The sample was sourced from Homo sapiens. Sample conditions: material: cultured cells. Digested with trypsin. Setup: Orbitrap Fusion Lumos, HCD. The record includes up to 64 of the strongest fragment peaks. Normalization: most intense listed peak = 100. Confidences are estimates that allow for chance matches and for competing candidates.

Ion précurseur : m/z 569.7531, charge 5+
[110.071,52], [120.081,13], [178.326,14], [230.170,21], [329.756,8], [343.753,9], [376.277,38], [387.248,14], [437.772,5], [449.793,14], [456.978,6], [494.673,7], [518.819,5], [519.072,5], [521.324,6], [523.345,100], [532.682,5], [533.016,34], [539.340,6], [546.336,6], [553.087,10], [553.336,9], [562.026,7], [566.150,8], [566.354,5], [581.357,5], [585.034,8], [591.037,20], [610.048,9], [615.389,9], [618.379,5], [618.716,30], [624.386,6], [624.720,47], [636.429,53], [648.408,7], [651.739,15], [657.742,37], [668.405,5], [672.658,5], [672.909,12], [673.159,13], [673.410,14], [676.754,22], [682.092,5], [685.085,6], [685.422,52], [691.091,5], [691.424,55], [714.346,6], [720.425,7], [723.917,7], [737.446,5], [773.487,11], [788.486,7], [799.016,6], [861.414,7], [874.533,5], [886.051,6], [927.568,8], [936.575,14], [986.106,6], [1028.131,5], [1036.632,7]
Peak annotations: y1 +K[TMT6plex] = 376.277; y2 +F = 523.345; y3 +L = 636.429; y4 +H = 773.487; y4++ = 387.248; y5 +T = 874.533; y5++ = 437.772; y15+++ = 720.425; b2++ +[TMT6plex]-K[TMT6plex]V = 343.753; b4++ +PD = 449.793; b6+++ +K[TMT6plex]L = 456.978; b7+++ +L = 494.673; b8++ +D = 799.016; b8+++ = 533.016; b9+++ +S = 562.026; b10++ +S = 886.051; b10+++ = 591.037; b11++ +T = 936.575; b11+++ = 624.720; b12++ +V = 986.106; b12+++ = 657.742; b13++ +T = 1036.632; b13+++ = 691.424; b11-H2O++ = 927.568; precursor-H2O^5 = 566.150; precursor-NH3^5 = 566.354; imm(H) = 110.071; imm(F) = 120.081; cleaved tag = 230.170
Assignment: [TMT6plex]-K[TMT6plex]VPDK[TMT6plex]LLDSSTVTHLFK[TMT6plex] (firm, 99%)
Modifications: a TMT 6/10/11-plex tag on the N-terminus, a TMT 6/10/11-plex tag on K1, a TMT 6/10/11-plex tag on K5 and a TMT 6/10/11-plex tag on K17
Monoisotopic mass: 2843.7296 Da
Mass error: -0.2 ppm
Cleavages seen: 13 of 16
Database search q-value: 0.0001
Source protein: Proteasome subunit alpha type-6 (PSMA6, P60900)
Position in protein: 55-71
Protein's organism: Homo sapiens
Measured neutral mass: 2843.729 Da
Order not fixed by the main ion series: K1-V2, P3-D4, K5-L6